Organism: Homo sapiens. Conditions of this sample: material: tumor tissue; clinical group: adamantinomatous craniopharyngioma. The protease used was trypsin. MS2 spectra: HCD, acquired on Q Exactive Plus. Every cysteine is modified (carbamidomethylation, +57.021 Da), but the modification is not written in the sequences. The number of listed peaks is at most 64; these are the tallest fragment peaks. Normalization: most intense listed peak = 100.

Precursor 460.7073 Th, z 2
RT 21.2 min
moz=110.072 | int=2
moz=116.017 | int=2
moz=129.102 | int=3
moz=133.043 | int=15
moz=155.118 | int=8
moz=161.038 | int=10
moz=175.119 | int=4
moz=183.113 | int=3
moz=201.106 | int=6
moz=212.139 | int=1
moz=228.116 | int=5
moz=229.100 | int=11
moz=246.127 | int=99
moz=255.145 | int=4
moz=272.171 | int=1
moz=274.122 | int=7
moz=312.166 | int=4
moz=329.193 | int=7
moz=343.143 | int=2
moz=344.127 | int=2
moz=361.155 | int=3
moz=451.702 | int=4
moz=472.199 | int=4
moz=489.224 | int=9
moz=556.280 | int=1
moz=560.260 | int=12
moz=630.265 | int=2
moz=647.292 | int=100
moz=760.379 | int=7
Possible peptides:
* CLSCGAPR (moderate, 65%)
* CLCSGAPR (very low, 10%)
The peaks leave doubt about the order of one residue pair.
Precursor neutral mass: 919.400 Da
Matched peaks for the leading candidate:
moz=110.072 | int=2 | label=?
moz=116.017 | int=2 | label=?
moz=129.102 | int=3 | label=?
moz=133.043 | int=15 | label=a1+
moz=155.118 | int=8 | label=?
moz=161.038 | int=10 | label=?
moz=175.119 | int=4 | label=y1+
moz=183.113 | int=3 | label=?
moz=201.106 | int=6 | label=?
moz=212.139 | int=1 | label=?
moz=228.116 | int=5 | label=?
moz=229.100 | int=11 | label=?
moz=246.127 | int=99 | label=a2+
moz=255.145 | int=4 | label=y2-NH3+
moz=272.171 | int=1 | label=y2+
moz=274.122 | int=7 | label=b2+
moz=312.166 | int=4 | label=?
moz=329.193 | int=7 | label=?
moz=343.143 | int=2 | label=b3-H2O+
moz=344.127 | int=2 | label=?
moz=361.155 | int=3 | label=b3+
moz=451.702 | int=4 | label=prec-H2O++
moz=472.199 | int=4 | label=?
moz=489.224 | int=9 | label=?
moz=556.280 | int=1 | label=?
moz=560.260 | int=12 | label=y5+
moz=630.265 | int=2 | label=y6-NH3+
moz=647.292 | int=100 | label=y6+
moz=760.379 | int=7 | label=y7+